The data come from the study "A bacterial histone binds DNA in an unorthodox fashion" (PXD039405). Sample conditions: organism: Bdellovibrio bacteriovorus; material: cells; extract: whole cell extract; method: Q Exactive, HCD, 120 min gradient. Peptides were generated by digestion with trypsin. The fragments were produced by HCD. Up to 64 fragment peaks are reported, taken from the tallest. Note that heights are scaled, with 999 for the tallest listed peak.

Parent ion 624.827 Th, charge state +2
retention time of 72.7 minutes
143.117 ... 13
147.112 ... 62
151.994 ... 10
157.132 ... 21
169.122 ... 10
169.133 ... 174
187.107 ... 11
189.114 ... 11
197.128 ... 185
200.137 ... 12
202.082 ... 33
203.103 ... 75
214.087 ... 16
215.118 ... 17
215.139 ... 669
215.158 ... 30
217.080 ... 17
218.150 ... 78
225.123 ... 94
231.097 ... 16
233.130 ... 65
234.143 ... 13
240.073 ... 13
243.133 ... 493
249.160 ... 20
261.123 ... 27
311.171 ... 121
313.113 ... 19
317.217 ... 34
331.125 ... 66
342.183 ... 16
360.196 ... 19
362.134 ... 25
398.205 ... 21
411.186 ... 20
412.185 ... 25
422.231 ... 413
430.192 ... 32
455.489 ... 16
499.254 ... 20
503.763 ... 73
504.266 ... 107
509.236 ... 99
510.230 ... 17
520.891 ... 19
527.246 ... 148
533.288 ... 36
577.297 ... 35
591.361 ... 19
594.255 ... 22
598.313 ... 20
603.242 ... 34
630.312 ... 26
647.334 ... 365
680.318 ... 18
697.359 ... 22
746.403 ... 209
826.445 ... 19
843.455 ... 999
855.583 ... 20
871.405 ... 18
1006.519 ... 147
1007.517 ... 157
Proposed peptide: ELYPVNSEVAK
P(correct): 0.99
Explained intensity: 84%
Protein: Acetyl-coenzyme A synthetase (acsA, Q6MNF1)
Protein positions: 4-14
Observed mass: 1247.639 Da
Stretches of unproven order: E1-L2, S7-E8
Explained peaks: 843.455 y8, 215.139 a2, 243.133 b2, 422.231 y8^2, 647.334 y6, 746.403 y7, 197.128 int. PV, 169.133 int. PV-28, 1007.517 y9 13C, 527.246 int. PVNSE, 1006.519 y9, 311.171 int. PVN, 225.123 b2-18, 218.150 y2, 503.763 y9^2, 331.125 int. NSE, 233.130 int. YP-28, 147.112 y1, 533.288 y5, 317.217 y3, 202.082 int. NS, 430.192 int. VNSE, 261.123 int. YP, 630.312 y6-17, 398.205 int. PVNS, 313.113 int. NSE-18, 217.080 int. SE, 200.137 y2-18